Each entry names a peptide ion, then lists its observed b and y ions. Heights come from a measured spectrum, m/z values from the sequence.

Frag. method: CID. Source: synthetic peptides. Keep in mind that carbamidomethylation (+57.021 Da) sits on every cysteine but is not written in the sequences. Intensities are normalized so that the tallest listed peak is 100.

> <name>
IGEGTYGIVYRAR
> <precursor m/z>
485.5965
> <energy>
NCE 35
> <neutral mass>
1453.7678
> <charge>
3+
mz 171.113 abund 4 <b2>
mz 300.155 abund 3 <b3>
mz 332.698 abund 1 <y5^2>
mz 417.751 abund 4 <y7^2>
mz 499.283 abund 6 <y8^2>
mz 549.806 abund 4 <y9^2>
mz 578.317 abund 20 <y10^2>
mz 642.838 abund 30 <y11^2>
mz 671.349 abund 100 <y12^2>

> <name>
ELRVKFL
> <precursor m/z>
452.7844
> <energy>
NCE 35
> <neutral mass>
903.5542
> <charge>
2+
mz 132.102 abund 1 <y1>
mz 243.134 abund 2 <b2>
mz 279.170 abund 51 <y2>
mz 313.703 abund 2 <b5^2>
mz 331.721 abund 2 <y5^2>
mz 387.237 abund 100 <b6^2>
mz 388.263 abund 79 <y6^2>
mz 399.235 abund 7 <b3>
mz 407.265 abund 8 <y3>
mz 498.303 abund 7 <b4>
mz 506.334 abund 4 <y4>
mz 626.398 abund 68 <b5>
mz 662.435 abund 7 <y5>
mz 773.467 abund 11 <b6>

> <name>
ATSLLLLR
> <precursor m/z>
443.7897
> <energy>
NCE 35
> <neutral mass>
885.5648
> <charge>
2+
mz 173.092 abund 27 <b2>
mz 175.119 abund 13 <y1>
mz 288.203 abund 43 <y2>
mz 357.747 abund 17 <y6^2>
mz 373.208 abund 17 <b4>
mz 401.287 abund 70 <y3>
mz 408.271 abund 7 <y7^2>
mz 486.292 abund 37 <b5>
mz 514.371 abund 70 <y4>
mz 599.376 abund 27 <b6>
mz 627.455 abund 17 <y5>
mz 712.460 abund 13 <b7>
mz 714.487 abund 100 <y6>

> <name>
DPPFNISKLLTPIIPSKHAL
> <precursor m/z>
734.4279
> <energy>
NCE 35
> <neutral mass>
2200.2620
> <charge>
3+
mz 488.303 abund 64 <y9^2>
mz 538.827 abund 18 <y10^2>
mz 563.319 abund 18 <b10^2>
mz 613.843 abund 18 <b11^2>
mz 652.378 abund 100 <y6>
mz 684.335 abund 18 <b6>
mz 715.958 abund 27 <y13^2>
mz 718.911 abund 18 <b13^2>
mz 765.462 abund 18 <y7>
mz 775.453 abund 18 <b14^2>
mz 975.599 abund 55 <y9>
mz 995.098 abund 55 <y18^2>
mz 1076.646 abund 9 <y10>
mz 1125.630 abund 9 <b10>
mz 1226.678 abund 27 <b11>

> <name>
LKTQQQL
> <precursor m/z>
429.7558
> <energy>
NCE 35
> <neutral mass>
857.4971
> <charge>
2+
mz 132.102 abund 14 <y1>
mz 242.186 abund 65 <b2>
mz 260.160 abund 16 <y2>
mz 300.179 abund 4 <b5^2>
mz 343.234 abund 3 <b3>
mz 364.208 abund 85 <b6^2>
mz 373.214 abund 13 <y6^2>
mz 388.219 abund 14 <y3>
mz 471.293 abund 12 <b4>
mz 516.278 abund 2 <y4>
mz 599.351 abund 41 <b5>
mz 617.325 abund 100 <y5>
mz 727.410 abund 34 <b6>
mz 745.420 abund 8 <y6>

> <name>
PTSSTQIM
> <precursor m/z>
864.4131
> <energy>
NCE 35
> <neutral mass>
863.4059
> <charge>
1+
mz 263.142 abund 2 <y2>
mz 286.140 abund 3 <b3>
mz 373.172 abund 5 <b4>
mz 391.201 abund 2 <y3>
mz 474.219 abund 7 <b5>
mz 492.249 abund 5 <y4>
mz 579.281 abund 2 <y5>
mz 602.278 abund 55 <b6>
mz 666.313 abund 3 <y6>
mz 715.362 abund 100 <b7>
mz 767.360 abund 3 <y7>

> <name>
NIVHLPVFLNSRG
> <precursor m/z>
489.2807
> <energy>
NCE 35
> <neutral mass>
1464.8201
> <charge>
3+
mz 228.134 abund 9 <b2>
mz 232.140 abund 2 <y2>
mz 273.653 abund 12 <y5^2>
mz 319.172 abund 12 <y3>
mz 327.203 abund 5 <b3>
mz 337.703 abund 5 <b6^2>
mz 347.188 abund 30 <y6^2>
mz 387.237 abund 20 <b7^2>
mz 433.215 abund 75 <y4>
mz 445.248 abund 43 <y8^2>
mz 460.771 abund 100 <b8^2>
mz 464.262 abund 30 <b4>
mz 501.790 abund 2 <y9^2>
mz 517.313 abund 62 <b9^2>
mz 546.299 abund 22 <y5>
mz 570.320 abund 7 <y10^2>
mz 574.335 abund 14 <b10^2>
mz 577.346 abund 4 <b5>
mz 617.851 abund 5 <b11^2>
mz 619.854 abund 76 <y11^2>
mz 674.398 abund 1 <b6>
mz 676.396 abund 6 <y12^2>
mz 693.368 abund 14 <y6>
mz 695.901 abund 5 <b12^2>
mz 773.467 abund 24 <b7>
mz 792.436 abund 2 <y7>
mz 920.535 abund 19 <b8>

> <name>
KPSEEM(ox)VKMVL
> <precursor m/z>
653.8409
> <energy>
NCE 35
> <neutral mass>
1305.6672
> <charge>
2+
mz 226.155 abund 6 <b2>
mz 231.170 abund 5 <y2>
mz 295.191 abund 2 <y5^2>
mz 359.657 abund 6 <b6^2>
mz 362.211 abund 2 <y3>
mz 409.192 abund 2 <b7^2>
mz 433.230 abund 2 <y7^2>
mz 442.230 abund 3 <b4>
mz 473.239 abund 5 <b8^2>
mz 490.306 abund 6 <y4>
mz 497.751 abund 6 <y8^2>
mz 538.759 abund 39 <b9^2>
mz 541.267 abund 6 <y9^2>
mz 571.272 abund 3 <b5>
mz 588.294 abund 100 <b10^2>
mz 589.374 abund 30 <y5>
mz 718.308 abund 3 <b6>
mz 736.410 abund 2 <y6>
mz 817.376 abund 22 <b7>
mz 865.452 abund 3 <y7>
mz 945.471 abund 19 <b8>
mz 994.495 abund 1 <y8>
mz 1076.511 abund 3 <b9>
mz 1081.527 abund 4 <y9>
mz 1178.580 abund 4 <y10>

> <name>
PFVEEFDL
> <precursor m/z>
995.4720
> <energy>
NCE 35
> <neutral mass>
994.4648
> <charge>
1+
mz 344.197 abund 5 <b3>
mz 394.197 abund 1 <y3>
mz 473.239 abund 19 <b4>
mz 602.282 abund 35 <b5>
mz 652.282 abund 5 <y5>
mz 749.350 abund 48 <b6>
mz 751.351 abund 5 <y6>
mz 864.377 abund 100 <b7>

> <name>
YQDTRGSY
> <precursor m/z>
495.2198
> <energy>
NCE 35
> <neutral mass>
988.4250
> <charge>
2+
mz 182.081 abund 7 <y1>
mz 269.113 abund 1 <y2>
mz 292.129 abund 34 <b2>
mz 326.135 abund 1 <y3>
mz 404.683 abund 15 <b7^2>
mz 407.156 abund 8 <b3>
mz 413.688 abund 7 <y7^2>
mz 482.236 abund 2 <y4>
mz 583.283 abund 13 <y5>
mz 664.305 abund 4 <b5>
mz 698.310 abund 100 <y6>
mz 721.326 abund 2 <b6>
mz 808.358 abund 9 <b7>
mz 826.369 abund 6 <y7>